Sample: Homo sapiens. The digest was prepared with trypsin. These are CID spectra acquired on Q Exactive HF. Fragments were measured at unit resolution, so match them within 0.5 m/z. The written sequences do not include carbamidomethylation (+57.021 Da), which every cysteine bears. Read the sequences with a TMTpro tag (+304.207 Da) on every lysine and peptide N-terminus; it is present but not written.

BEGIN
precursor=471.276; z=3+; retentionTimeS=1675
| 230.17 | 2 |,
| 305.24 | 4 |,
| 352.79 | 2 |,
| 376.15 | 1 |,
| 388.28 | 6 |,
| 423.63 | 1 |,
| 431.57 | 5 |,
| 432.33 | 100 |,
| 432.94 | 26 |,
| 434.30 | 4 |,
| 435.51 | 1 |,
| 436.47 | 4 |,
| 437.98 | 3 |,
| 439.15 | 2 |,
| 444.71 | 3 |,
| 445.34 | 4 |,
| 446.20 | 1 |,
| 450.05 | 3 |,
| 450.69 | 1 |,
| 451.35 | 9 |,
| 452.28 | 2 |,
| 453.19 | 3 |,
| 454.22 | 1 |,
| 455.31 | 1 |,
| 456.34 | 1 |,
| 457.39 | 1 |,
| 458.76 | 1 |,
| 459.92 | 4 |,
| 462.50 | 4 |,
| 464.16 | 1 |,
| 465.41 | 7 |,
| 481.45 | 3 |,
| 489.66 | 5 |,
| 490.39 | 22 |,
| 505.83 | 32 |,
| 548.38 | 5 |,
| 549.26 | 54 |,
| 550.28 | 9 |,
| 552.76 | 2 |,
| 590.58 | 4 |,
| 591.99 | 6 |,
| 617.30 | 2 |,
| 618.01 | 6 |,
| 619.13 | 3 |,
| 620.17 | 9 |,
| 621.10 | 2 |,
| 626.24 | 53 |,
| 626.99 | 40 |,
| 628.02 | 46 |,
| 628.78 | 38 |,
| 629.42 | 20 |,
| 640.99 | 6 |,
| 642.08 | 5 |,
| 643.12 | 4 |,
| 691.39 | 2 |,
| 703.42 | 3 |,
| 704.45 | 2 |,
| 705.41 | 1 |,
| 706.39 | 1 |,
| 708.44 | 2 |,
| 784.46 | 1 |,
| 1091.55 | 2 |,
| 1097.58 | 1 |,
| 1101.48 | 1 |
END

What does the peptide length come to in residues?
7 residues.

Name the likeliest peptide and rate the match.
EDAANRK (0.95)

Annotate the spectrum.
451.35 y1
432.33 y5^2+
549.26 b2
620.17 b3
691.39 b4
703.42 y3-18
465.41 prec-18^3+
452.28 y1 13C
550.28 b2 13C
621.10 b3 13C